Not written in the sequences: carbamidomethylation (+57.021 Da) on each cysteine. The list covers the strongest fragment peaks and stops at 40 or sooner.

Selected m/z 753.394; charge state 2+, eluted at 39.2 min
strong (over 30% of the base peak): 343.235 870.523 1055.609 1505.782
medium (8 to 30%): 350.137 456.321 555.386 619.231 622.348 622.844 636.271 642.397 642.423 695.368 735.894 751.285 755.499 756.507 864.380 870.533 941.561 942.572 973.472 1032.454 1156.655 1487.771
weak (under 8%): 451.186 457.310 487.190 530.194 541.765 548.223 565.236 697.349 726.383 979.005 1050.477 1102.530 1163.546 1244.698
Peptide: FDSTNADLSVIPVK, very strong
PTMs: none | Monoisotopic mass: 1504.7773 Da | Bonds covered: 10 of 13 | Organism: Caulobacter vibrioides | Cleavage: one end was not made by the enzyme
Marked peaks:
* 343.235 = y3
* 350.137 = b3
* 451.186 = b4
* 456.321 = y4
* 555.386 = y5
* 565.236 = b5
* 619.231 = b6-NH3
* 622.348 = y12++
* 622.844 = y12++ 13C
* 636.271 = b6
* 642.423 = y6
* 751.285 = b7
* 755.499 = y7
* 864.380 = b8
* 870.533 = y8
* 941.561 = y9
* 1032.454 = b10-H2O
* 1050.477 = b10
* 1055.609 = y10
* 1156.655 = y11
* 1163.546 = b11
* 1505.782 = precursor

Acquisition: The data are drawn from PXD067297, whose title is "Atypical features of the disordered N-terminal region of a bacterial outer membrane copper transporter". Source organism: Caulobacter vibrioides NA1000. Digestion of the proteins employed trypsin. Instrument = timsTOF Pro.